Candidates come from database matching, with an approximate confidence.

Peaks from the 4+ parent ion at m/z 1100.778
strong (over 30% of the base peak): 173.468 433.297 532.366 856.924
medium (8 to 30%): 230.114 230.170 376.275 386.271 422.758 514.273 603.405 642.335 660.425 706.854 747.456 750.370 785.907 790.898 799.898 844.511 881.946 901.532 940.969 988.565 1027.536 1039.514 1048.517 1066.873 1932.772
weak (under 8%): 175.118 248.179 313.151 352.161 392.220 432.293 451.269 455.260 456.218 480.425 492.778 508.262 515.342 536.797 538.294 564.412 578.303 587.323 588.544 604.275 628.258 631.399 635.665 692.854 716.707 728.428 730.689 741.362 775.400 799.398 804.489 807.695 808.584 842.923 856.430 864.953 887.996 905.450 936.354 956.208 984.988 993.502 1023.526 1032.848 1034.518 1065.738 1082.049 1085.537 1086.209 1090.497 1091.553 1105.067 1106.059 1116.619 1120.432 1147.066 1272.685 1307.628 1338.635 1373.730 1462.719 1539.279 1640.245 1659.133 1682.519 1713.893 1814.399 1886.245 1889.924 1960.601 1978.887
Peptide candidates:
- (tmt)-RPSSAPSDQQESVNPASQINC(cam)GQDEDQEQSGPSGAVGK(tmt) - 99%
Modified residues: a TMT 6/10/11-plex tag on the N-terminus, carbamidomethylation on C21 and a TMT 6/10/11-plex tag on K38 | Explained intensity: 54% | Protein: Raptor N-terminal CASPase-like domain-containing protein (CTHT_0014610, G0S1S2) | Protein positions: 133-170 | Organism: Chaetomium thermophilum | Order not shown by the fragments: P2-A5, P6-D8, S17-Q18, N20-D26, Q27-E28
What each peak is: {"intact tag": 230.170, "int(PSGA)": 313.151, "y1": 376.275, "b1": 386.271, "y7^2": 422.758, "y2": 433.297, "y8^2": 451.269, "b8^2": 514.273, "y3-NH3": 515.342, "y3": 532.366, "b9^2": 578.303, "y4": 603.405, "b10^2": 642.335, "y5": 660.425, "b11^2": 706.854, "b5": 728.428, "b12-H2O^2": 741.362, "y6": 747.456, "b12^2": 750.370, "b13-H2O^2": 790.898, "b13^2": 799.898, "y7": 844.511, "b14^2": 856.924, "y8": 901.532, "b15^2": 905.450, "b16^2": 940.969, "y9": 988.565, "b8": 1027.536, "b18-H2O^2": 1039.514, "b18^2": 1048.517, "b19^2": 1105.067, "y10": 1116.619, "y12": 1373.730}

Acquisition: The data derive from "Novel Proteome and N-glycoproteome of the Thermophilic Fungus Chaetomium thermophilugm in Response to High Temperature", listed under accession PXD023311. Origin (species): Thermochaetoides thermophila. Experimental condition: strain: CGMCC 3.17990; material: mycelium; medium: CCM medium; time: 3 days growth; temperature: 30, 50 and 55 °C mixed in one TMT set; fraction: 1. Cleavage enzyme: trypsin. Data were collected with HCD fragmentation on Q Exactive Plus.